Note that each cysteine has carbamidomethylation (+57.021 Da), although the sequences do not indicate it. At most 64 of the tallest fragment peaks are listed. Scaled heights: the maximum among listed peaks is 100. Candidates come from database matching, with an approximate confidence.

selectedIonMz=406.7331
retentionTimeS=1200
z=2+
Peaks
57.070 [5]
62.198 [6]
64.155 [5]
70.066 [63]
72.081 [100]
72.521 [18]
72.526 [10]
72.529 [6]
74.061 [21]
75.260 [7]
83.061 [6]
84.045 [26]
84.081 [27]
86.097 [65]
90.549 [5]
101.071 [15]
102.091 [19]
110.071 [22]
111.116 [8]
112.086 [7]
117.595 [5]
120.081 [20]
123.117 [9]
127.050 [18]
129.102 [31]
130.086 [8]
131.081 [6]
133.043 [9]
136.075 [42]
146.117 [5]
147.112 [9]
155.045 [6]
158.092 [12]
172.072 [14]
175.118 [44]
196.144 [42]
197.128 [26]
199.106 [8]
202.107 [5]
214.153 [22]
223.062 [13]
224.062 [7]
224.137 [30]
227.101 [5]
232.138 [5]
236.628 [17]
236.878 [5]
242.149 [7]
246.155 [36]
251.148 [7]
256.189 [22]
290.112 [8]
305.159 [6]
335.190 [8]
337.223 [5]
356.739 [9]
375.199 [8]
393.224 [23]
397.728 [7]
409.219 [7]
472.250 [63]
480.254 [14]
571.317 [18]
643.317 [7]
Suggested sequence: QLVPEAR
Conf.: 0.99
Elemental formula: C35H61N11O11
Monoisotopic mass: 811.4552 Da
Intensity explained: 52%
Bonds covered: 5 of 6
Source protein: Transcription-repair-coupling factor (mfd, A0A0K2GJ73)
Taxon: Nitrospira moscoviensis
Order not fixed by the main ion series: Q1-L2
Fragment assignments: 175.12 is y1; 246.16 is y2; 375.20 is y3; 472.25 is y4; 236.63 is y4++; 571.32 is y5; 242.15 is b2; 158.09 is y1-NH3; 224.14 is b2-H2O; 101.07 is a1; 214.15 is a2; 397.73 is p-H2O++; 197.13 is int VP; 199.11 is int PE-CO; 227.10 is int PE; 70.07 is imm. P; 72.08 is imm. V; 84.05 is imm. E-H2O; 86.10 is imm. L/I; 112.09 is imm. R-NH3

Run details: Species of origin: Nitrospira moscoviensis. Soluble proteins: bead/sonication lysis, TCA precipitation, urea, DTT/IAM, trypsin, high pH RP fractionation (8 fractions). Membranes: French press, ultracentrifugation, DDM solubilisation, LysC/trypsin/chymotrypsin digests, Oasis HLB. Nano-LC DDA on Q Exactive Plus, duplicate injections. Conditions of this sample: run type: fraction series; strain: M-1; genome: NZ_CP011801.1; material: cells; medium: NOB mineral salts medium with nitrite; setting: membrane bioreactor, steady state; extract: soluble protein fraction, high pH reversed-phase fractionated; fraction: high pH fraction 8. Proteins were proteolysed with trypsin.